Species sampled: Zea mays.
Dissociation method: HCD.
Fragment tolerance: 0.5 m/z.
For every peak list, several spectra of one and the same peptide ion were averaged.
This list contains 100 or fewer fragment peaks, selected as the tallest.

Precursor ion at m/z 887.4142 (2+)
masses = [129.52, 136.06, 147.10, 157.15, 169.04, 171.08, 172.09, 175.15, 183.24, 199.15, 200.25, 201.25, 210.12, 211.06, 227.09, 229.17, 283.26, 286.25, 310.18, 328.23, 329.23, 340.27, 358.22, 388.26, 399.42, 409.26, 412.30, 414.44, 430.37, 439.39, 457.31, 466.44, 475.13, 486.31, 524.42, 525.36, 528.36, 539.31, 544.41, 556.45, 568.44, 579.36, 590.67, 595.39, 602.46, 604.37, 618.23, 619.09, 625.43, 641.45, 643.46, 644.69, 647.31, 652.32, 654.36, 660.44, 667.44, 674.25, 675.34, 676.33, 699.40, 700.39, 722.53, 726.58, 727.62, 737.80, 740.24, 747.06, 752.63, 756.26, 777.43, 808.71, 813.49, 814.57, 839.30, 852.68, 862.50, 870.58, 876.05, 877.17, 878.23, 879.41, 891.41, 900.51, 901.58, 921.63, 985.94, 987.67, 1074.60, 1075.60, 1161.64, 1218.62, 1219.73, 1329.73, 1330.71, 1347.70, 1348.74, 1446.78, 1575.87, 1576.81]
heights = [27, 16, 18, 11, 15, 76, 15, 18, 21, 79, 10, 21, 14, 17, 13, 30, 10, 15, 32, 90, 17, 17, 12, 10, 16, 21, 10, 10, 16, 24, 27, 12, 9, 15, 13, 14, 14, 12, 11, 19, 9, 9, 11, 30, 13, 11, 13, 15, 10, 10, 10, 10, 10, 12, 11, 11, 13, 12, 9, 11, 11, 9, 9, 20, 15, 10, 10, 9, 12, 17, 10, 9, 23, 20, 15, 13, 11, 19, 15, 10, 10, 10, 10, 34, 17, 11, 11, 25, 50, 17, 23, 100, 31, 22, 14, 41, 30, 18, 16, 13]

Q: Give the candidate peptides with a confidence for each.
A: VVEVEGSSSSSMADVYK
Estimated confidence: firm, 99%
Alternative assignments: n/a

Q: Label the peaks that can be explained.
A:
147.10 → y1
310.18 → y2
524.42 → y4
595.39 → y5
726.58 → y6
813.49 → y7
900.51 → y8
987.67 → y9
1074.60 → y10
1161.64 → y11
1218.62 → y12
1347.70 → y13
1446.78 → y14
1575.87 → y15
199.15 → b2
328.23 → b3
556.45 → b5
171.08 → a2
399.42 → a4
528.36 → a5
409.26 → y3 or b4-H2O
136.06 → Y immonium
901.58 → y8 isotope
1075.60 → y10 isotope
1219.73 → y12 isotope
1348.74 → y13 isotope
1576.81 → y15 isotope